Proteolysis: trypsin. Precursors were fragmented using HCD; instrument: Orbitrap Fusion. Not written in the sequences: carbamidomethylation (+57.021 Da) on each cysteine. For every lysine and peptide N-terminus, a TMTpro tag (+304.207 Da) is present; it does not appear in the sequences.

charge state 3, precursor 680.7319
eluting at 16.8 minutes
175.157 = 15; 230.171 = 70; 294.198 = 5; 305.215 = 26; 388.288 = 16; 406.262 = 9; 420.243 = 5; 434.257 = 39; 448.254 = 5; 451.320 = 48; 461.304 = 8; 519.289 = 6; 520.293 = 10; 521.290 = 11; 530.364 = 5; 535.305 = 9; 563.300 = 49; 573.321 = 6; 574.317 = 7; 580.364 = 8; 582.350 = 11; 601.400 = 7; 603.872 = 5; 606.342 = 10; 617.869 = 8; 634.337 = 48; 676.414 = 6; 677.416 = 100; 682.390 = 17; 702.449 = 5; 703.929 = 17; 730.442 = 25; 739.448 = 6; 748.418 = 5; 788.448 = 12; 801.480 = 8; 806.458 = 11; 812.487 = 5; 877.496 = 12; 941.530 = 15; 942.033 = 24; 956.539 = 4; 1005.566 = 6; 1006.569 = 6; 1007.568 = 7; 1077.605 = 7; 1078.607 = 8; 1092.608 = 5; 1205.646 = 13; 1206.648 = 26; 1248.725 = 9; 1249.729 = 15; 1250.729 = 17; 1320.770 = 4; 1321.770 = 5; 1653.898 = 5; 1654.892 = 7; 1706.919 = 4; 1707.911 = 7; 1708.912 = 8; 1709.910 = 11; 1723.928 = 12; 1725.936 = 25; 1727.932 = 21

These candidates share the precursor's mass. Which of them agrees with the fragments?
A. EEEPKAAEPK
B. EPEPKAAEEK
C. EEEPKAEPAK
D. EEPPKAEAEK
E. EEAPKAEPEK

Candidate E.

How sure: near certain, 99%
Matched peaks: 677.416 = y3, 563.300 = b2, 634.337 = b3, 451.320 = y1, 434.257 = b1, 305.215 = cleaved tag, 730.442 = y8-H2O²⁺, 682.390 = b7²⁺, 703.929 = y7²⁺, 877.496 = y5, 788.448 = y4-H2O, 582.350 = b5²⁺, 806.458 = y4, 606.342 = a3, 406.262 = a1, 535.305 = a2, 580.364 = y2, 617.869 = b6²⁺, 601.400 = internal APK, 739.448 = y8²⁺, 530.364 = internal PK, 956.539 = internal PKAEPE